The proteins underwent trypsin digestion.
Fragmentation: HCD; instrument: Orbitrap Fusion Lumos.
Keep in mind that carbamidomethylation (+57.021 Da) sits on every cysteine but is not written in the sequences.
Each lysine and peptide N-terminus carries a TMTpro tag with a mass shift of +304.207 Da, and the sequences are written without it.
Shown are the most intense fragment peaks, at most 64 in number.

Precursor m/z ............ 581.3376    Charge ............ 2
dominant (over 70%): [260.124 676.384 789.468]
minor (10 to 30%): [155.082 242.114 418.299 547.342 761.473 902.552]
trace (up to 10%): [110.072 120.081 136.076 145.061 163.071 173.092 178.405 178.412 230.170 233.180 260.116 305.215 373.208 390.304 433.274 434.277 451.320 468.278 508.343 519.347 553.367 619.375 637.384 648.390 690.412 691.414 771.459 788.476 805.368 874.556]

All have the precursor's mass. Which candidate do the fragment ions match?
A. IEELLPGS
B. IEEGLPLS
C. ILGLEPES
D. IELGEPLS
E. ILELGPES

Pick A, IEELLPGS. A count of matched b and y ions gives 8 for A, 3 for B, 1 for C, 2 for D and 1 for E.

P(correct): 99%
Peak labels:
| m/z | ion |
|---|---|
| 145.06 | y2-H2O |
| 155.08 | internal PG |
| 163.07 | y2 |
| 242.11 | y3-H2O |
| 260.12 | y3 |
| 305.22 | whole tag |
| 373.21 | y4 |
| 390.30 | a1 |
| 418.30 | b1 |
| 468.28 | y5-H2O |
| 519.35 | a2 |
| 547.34 | b2 |
| 648.39 | a3 |
| 676.38 | b3 |
| 761.47 | a4 |
| 771.46 | b4-H2O |
| 789.47 | b4 |
| 874.56 | a5 |
| 902.55 | b5 |